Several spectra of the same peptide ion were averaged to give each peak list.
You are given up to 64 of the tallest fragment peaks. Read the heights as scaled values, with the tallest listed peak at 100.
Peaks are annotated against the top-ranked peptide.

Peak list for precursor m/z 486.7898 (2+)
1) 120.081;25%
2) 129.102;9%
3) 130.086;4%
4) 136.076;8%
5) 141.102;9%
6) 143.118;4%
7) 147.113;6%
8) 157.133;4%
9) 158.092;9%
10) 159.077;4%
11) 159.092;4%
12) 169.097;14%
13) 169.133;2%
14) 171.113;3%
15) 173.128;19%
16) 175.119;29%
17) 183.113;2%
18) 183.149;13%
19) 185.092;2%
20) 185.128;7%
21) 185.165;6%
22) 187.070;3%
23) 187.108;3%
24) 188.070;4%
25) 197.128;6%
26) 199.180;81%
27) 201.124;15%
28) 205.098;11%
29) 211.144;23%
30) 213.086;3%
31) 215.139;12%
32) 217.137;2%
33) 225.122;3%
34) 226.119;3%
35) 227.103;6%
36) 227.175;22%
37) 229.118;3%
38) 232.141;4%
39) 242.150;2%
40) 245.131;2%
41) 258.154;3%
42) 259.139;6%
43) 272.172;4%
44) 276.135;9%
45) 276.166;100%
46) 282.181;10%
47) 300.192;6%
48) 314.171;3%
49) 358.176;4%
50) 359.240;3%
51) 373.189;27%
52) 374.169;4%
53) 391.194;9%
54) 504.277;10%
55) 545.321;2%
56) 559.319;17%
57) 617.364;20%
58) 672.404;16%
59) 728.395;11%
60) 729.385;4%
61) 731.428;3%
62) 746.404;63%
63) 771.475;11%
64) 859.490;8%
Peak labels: 175.119 = y1 +R, 276.166 = y2 +T, 391.194 = y3 +D, 504.277 = y4 +L, 617.364 = y5 +L, 746.404 = y6 +E, 859.490 = y7 +I, 227.175 = b2 +LI, 158.092 = y1-NH3, 258.154 = y2-H2O, 259.139 = y2-NH3, 373.189 = y3-H2O, 374.169 = y3-NH3, 728.395 = y6-H2O, 199.180 = a2, 201.124 = internal-LD-CO, 229.118 = internal-LD
Peptide candidates:
1) LIELLDTR	99%
Chemical formula: C43H77N11O14
Theoretical neutral mass: 971.5651 Da
Share of listed intensity explained: 57%
Cleavages seen: 7 of 7
From protein: Chaperone SurA (surA, P0ABZ6)

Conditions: Derived from Escherichia coli. These are HCD spectra.